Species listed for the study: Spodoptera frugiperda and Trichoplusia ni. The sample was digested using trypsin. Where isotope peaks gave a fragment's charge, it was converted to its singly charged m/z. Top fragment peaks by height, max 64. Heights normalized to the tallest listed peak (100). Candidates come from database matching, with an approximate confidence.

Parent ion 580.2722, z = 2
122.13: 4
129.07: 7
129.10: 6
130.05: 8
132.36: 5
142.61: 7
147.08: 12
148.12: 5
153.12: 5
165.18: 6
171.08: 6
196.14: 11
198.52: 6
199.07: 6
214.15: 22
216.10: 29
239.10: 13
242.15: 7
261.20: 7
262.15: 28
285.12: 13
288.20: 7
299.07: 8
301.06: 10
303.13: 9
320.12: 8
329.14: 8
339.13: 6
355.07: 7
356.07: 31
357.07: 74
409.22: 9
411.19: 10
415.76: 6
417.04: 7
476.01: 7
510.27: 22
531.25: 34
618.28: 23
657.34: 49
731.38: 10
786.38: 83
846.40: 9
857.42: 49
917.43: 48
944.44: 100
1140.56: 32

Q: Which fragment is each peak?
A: 409.22 is y3, 510.27 is y4, 657.34 is y5, 786.38 is y6, 857.42 is y7, 944.44 is y8, 216.10 is b2, 303.13 is b3, 199.07 is b2-NH3, 285.12 is b3-H2O

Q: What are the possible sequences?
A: TNSAEFTAYR
Probability correct: 99%

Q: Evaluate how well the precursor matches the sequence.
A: Theoretical m/z 580.2726; mass error -0.6 ppm.

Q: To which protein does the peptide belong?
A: Leukocyte receptor cluster member 8 homolog (LOC113495723, A0A7E5VQ66, Trichoplusia ni), residues 583 to 592.